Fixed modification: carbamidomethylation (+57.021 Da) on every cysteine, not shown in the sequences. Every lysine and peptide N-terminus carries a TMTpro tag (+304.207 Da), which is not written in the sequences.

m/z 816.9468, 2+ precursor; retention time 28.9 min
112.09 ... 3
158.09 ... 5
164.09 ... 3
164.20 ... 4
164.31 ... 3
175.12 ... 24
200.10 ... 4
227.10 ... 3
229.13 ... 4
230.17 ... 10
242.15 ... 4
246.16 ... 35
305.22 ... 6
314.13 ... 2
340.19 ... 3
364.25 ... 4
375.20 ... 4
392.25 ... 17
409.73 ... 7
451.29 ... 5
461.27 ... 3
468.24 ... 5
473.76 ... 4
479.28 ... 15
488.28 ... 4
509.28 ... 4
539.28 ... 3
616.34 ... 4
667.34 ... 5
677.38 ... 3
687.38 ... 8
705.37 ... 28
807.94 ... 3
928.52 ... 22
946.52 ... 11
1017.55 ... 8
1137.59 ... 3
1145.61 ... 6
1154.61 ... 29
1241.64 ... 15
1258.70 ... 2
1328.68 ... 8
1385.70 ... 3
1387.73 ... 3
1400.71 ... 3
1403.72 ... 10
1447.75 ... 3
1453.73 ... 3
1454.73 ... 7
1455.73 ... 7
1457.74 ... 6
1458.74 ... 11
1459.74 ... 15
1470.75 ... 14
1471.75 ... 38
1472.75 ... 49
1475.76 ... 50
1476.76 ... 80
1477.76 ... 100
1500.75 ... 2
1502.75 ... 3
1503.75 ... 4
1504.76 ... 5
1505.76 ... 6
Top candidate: SSPELQAQIEAR, probability 0.99
Modifications: only the fixed ones | Molecular formula: C63[13C]7H118N18[15N]2O24 | Theoretical neutral mass: 1631.8803 Da | Cleavages seen: 9 of 11 | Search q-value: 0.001 | From protein: Phosphoribosylformylglycinamidine synthase (PFAS, O15067) | Measured neutral mass: 1631.879 Da | Cleavage: one end was not made by the enzyme | Residues the ladder does not order: P3-E4, L5-Q6
Marked peaks: 246.16 is y(2) | 1154.61 is y(10) | 705.37 is b(4) | 175.12 is y(1) | 928.52 is y(8) | 392.25 is b(1) | 479.28 is b(2) | 1241.64 is y(11) | 946.52 is b(6) | 687.38 is y(6) | 1017.55 is b(7) | 1145.61 is b(8) | 305.22 is whole tag | 667.34 is internal PELQAQ | 451.29 is a(2) | 158.09 is y(1)-17 | 468.24 is internal PELQ | 375.20 is y(3) | 364.25 is a(1) | 488.28 is y(4) | 616.34 is y(5) | 229.13 is y(2)-17 | 461.27 is b(2)-18 | 807.94 is precursor-18(2+) | 1387.73 is b(10) | 677.38 is a(4) | 539.28 is internal PELQA | 112.09 is imm(R-17) | 1137.59 is y(10)-17 | 340.19 is internal PEL | 314.13 is internal SPE | 1258.70 is b(9)

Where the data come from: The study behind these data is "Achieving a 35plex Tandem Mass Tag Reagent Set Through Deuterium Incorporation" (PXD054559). The sample analysed here came from Homo sapiens. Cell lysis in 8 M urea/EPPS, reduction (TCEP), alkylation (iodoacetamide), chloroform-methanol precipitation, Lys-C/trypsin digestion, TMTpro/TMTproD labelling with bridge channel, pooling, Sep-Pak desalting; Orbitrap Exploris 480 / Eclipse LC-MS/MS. The sample: material: cells. Digestion: trypsin. Fragmentation = HCD.